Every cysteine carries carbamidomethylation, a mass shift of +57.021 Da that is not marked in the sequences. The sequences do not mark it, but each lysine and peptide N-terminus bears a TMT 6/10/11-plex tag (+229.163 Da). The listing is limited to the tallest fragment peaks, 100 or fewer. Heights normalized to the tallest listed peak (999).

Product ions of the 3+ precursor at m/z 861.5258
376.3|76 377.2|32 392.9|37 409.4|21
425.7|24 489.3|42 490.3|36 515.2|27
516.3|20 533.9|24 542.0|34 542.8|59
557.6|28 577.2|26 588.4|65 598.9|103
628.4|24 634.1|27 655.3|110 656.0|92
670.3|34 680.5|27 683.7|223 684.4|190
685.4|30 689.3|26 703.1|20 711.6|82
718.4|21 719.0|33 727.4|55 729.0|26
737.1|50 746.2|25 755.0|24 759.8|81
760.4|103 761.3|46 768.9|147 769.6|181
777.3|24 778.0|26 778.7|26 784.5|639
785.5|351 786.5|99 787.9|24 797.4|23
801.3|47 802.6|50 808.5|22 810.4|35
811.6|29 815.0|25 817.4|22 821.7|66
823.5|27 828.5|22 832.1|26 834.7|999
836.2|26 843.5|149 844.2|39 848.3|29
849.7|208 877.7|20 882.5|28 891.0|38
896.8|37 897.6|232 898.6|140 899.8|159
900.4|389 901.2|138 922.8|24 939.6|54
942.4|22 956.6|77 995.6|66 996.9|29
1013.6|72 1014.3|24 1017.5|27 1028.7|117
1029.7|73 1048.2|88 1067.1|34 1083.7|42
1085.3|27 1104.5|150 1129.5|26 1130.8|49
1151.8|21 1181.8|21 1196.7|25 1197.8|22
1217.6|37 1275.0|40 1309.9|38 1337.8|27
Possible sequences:
#1 TLAPVVGSEIIGSTMLPVVLK, probability 0.99
Mods: only the fixed ones
Formula: C113[13C]8H210N24[15N]2O32S
Monoisotopic mass: 2581.5534 Da
Mass error: +0.8 ppm
Explained intensity: 56%
Bond coverage: 11 of 20
Taxon: Paratrimastix pyriformis
Precursor neutral mass: 2581.556 Da
Specificity: one end was not made by the enzyme
Order not shown by the fragments: T1-V5, V6-E9, S13-T14, P17-V18
Assignments: 376.3 [y1] | 489.3 [y2] | 588.4 [y3] | 598.9 [b10++] | 655.3 [b11++] | 684.4 [b12++] | 711.6 [b5] | 768.9 [b14-H2O++] | 784.5 [y5] | 785.5 [y5 isotope] | 834.7 [b15-H2O++] | 843.5 [b15++] | 849.7 [y14-H2O++ or b7-H2O] | 897.6 [y6] | 898.6 [y6 isotope] | 900.4 [b16++] | 1028.7 [y7] | 1029.7 [y7 isotope] | 1083.7 [b9] | 1104.5 [b20++] | 1196.7 [b10] | 1197.8 [b10 isotope]

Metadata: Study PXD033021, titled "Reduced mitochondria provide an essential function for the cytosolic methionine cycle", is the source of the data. Sample: Paratrimastix pyriformis. Conditions of this sample: material: cells; tmt channels: differential centrifugation subcellular fractions (LOPIT). Digestion protease: trypsin. Spectra were recorded on Orbitrap Fusion using CID fragmentation. MS2 resolution: low (0.5 m/z tolerance).